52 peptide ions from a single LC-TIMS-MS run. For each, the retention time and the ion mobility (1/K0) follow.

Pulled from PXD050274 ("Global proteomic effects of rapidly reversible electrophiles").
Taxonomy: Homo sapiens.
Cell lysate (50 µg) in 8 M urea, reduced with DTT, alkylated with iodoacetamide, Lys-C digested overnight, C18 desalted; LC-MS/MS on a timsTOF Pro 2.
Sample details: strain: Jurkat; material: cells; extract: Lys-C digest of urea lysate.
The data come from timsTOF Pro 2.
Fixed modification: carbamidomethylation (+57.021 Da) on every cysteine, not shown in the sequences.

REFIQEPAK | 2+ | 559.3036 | 20.1 min | 0.848
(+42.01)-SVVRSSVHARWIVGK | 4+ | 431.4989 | 28.1 min | 0.748
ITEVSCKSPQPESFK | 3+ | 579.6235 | 22.5 min | 0.844
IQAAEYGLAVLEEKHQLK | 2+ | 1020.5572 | 33.8 min | 1.255
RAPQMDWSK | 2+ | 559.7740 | 21.5 min | 0.846
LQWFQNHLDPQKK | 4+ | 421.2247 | 28.5 min | 0.710
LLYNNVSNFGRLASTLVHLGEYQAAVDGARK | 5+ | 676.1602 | 46.3 min | 0.908
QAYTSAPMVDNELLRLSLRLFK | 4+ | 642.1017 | 47.6 min | 0.883
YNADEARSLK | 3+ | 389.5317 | 17.8 min | 0.707
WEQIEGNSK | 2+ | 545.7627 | 21.2 min | 0.830
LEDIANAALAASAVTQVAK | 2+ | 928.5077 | 40.4 min | 1.248
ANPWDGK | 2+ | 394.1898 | 21.2 min | 0.714
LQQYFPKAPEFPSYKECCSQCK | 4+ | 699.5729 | 30.9 min | 0.960
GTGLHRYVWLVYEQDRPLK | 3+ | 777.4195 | 32.5 min | 0.988
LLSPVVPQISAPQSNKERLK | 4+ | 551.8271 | 30.5 min | 0.840
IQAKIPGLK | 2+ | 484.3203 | 26.1 min | 0.835
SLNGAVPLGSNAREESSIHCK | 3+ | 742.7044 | 23.6 min | 0.980
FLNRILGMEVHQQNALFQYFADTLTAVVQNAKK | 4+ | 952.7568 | 56.1 min | 1.103
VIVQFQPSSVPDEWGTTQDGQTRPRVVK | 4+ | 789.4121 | 33.4 min | 0.967
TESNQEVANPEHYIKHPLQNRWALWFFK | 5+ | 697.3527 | 39.1 min | 0.936
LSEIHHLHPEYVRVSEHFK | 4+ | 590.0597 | 24.2 min | 0.890
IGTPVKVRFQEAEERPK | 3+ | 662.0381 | 23.1 min | 0.890
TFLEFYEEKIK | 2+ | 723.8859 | 36.5 min | 1.024
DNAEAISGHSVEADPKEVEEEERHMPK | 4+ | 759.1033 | 25.7 min | 0.969
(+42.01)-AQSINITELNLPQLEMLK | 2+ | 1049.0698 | 53.0 min | 1.231
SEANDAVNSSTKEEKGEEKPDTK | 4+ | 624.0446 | 14.7 min | 0.849
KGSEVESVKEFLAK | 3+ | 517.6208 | 28.7 min | 0.831
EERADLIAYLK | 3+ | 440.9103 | 33.6 min | 0.778
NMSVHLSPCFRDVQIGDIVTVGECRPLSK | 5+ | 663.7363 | 38.1 min | 0.947
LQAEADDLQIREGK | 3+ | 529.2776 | 24.5 min | 0.808
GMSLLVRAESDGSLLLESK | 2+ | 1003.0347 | 40.6 min | 1.227
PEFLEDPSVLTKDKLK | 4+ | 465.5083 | 32.4 min | 0.744
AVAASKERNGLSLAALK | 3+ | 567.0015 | 25.5 min | 0.828
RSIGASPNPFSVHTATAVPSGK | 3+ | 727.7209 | 26.9 min | 0.929
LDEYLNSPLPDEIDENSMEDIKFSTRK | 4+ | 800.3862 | 38.0 min | 0.954
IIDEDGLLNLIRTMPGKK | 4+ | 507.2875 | 42.2 min | 0.771
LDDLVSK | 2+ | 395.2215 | 22.1 min | 0.744
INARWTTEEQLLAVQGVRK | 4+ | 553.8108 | 31.8 min | 0.811
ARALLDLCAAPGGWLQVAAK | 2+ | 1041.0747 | 42.1 min | 1.204
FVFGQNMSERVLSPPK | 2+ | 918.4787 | 34.2 min | 1.178
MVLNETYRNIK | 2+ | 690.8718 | 25.4 min | 0.970
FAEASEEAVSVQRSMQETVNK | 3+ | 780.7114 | 30.7 min | 1.004
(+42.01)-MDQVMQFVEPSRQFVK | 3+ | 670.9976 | 46.6 min | 0.872
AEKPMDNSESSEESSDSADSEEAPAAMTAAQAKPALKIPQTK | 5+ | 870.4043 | 28.2 min | 1.042
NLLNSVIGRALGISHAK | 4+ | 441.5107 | 41.5 min | 0.733
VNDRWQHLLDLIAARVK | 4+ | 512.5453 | 42.6 min | 0.775
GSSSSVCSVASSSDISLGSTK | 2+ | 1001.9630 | 28.4 min | 1.142
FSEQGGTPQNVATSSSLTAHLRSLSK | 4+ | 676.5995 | 30.7 min | 0.915
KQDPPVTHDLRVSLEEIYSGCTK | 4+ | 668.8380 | 34.9 min | 0.834
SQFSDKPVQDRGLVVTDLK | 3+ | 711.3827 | 28.6 min | 0.912
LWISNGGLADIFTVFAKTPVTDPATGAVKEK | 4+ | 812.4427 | 50.4 min | 1.018
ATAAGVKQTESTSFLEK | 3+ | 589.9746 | 24.4 min | 0.820